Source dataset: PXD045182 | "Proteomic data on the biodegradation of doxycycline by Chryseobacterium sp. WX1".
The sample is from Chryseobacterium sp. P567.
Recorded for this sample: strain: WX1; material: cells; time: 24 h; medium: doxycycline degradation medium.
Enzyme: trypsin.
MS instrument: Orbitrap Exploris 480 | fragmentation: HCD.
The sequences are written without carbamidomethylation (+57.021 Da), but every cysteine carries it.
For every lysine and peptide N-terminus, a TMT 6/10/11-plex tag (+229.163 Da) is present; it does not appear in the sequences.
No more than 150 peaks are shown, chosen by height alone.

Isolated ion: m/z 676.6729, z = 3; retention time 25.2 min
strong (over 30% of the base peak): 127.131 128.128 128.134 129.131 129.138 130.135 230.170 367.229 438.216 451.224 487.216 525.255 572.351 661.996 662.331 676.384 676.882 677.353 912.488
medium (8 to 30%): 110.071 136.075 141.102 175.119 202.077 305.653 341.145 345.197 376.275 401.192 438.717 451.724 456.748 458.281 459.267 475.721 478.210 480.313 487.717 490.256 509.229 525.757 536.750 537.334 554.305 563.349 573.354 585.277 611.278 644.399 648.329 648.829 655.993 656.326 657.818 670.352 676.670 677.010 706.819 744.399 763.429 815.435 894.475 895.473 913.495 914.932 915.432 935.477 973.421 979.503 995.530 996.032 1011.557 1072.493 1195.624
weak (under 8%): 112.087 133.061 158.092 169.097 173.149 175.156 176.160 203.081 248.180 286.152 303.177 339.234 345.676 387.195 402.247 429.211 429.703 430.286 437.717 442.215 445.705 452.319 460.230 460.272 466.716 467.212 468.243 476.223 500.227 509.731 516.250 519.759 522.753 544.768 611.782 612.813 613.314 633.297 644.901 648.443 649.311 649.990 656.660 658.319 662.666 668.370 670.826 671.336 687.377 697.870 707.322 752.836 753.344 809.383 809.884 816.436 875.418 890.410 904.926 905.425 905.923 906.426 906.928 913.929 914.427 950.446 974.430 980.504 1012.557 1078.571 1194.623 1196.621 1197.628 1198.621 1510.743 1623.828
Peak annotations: no ion series assigned
Candidate peptides: unknown
Observed mass: 2026.997 Da